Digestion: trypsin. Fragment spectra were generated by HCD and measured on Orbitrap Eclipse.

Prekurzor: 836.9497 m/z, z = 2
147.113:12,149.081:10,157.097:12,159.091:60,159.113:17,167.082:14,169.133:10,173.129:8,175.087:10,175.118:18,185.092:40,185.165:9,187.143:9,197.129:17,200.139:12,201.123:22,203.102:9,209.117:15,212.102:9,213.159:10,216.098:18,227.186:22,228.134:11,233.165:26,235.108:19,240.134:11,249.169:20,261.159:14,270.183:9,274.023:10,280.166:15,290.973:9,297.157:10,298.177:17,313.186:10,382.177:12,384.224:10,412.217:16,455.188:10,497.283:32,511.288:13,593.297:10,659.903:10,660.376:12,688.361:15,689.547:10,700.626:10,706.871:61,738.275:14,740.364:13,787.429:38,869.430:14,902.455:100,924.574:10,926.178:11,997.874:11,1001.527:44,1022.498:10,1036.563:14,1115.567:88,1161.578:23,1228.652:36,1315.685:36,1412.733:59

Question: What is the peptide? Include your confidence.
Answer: LFPSINVDVEAELAR
P(correct): 0.99
Other contenders: none

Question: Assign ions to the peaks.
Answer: 157.097 is int(PS-CO), 167.082 is int(PS-H2O), 173.129 is int(SI-CO), 175.118 is y1, 185.092 is int(PS), 200.139 is int(IN-CO), 201.123 is int(SI), 228.134 is int(IN), 233.165 is a2, 261.159 is b2, 280.166 is int(PSI-H2O), 298.177 is int(PSI), 412.217 is int(PSIN), 511.288 is int(PSINV), 688.361 is y6, 706.871 is y13^2, 787.429 is y7, 869.430 is b8-NH3, 902.455 is y8, 1001.527 is y9, 1115.567 is y10, 1228.652 is y11, 1315.685 is y12, 1412.733 is y13

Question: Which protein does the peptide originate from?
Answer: Adenylosuccinate synthetase (Adss, Q9Y0Y2), residues 196 to 210; number of other genes with the same peptide: 1.

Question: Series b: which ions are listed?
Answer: b2.

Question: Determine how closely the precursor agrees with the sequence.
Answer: Against the calculated m/z of 836.9489, the error is +1.0 ppm.

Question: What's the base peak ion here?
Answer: What appears at m/z 902.455 is y8, namely the last 8 residues (DVEAELAR), charge 1+.